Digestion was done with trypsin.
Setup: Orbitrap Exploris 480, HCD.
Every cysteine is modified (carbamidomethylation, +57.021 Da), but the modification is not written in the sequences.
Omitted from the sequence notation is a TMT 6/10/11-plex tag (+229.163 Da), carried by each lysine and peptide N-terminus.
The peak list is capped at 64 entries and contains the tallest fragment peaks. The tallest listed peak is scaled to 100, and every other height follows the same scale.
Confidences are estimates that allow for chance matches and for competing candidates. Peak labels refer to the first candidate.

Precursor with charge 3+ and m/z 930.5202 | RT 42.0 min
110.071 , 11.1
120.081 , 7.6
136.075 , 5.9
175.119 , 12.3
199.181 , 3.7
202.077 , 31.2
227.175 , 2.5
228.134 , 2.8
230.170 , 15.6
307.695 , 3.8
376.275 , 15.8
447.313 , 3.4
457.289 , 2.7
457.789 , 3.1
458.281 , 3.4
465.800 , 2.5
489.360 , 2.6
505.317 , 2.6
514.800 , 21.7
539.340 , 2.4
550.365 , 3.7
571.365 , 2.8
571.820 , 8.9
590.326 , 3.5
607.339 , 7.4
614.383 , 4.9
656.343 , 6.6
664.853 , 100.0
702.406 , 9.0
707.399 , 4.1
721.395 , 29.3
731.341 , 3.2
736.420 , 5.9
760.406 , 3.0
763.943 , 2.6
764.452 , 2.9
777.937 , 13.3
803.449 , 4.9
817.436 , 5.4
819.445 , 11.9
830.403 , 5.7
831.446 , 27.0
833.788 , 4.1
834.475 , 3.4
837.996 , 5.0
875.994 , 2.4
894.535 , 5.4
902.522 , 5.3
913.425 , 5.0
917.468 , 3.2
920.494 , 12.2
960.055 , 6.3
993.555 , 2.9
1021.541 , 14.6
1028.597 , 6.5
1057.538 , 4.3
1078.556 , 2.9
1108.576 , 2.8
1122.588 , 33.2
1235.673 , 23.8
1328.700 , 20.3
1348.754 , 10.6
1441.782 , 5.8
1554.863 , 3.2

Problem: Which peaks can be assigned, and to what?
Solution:
175.119 y1+ +R
819.445 y7+
920.494 y8+ +T
1021.541 y9+ +T
1122.588 y10+ +T
1235.673 y11+ +I
1348.754 y12+ +I
614.383 b3+ +RLD
307.695 b3++
457.289 b6++ +TVV
1028.597 b7+ +D
514.800 b7++
571.820 b8++ +N
607.339 b9++ +A
1328.700 b10+ +D
664.853 b10++
1441.782 b11+ +I
721.395 b11++
1554.863 b12+ +I
777.937 b12++
834.475 b13++ +I
656.343 b10-NH3++
875.994 b14-H2O++
199.181 internal II-CO
227.175 internal II
228.134 internal NI
120.081 immonium F
230.170 whole tag
457.789 b6++ M+1

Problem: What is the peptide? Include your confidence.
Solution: RLDTVVDNADIIITTTGNFNIVR
Estimated probability: 0.99

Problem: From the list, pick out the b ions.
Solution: b3, b6, b7, b8, b9, b10, b11, b12 and b13.

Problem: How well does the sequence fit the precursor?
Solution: A theoretical m/z of 930.5168 puts the error at +3.6 ppm.

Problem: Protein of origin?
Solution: Adenosylhomocysteinase (ahcY, A0AAD1DUZ9, Chryseobacterium indologenes), residues 266 to 288 (not unique: other genes encoding it, 1).

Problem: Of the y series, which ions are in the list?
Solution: y1, y7, y8, y9, y10, y11 and y12.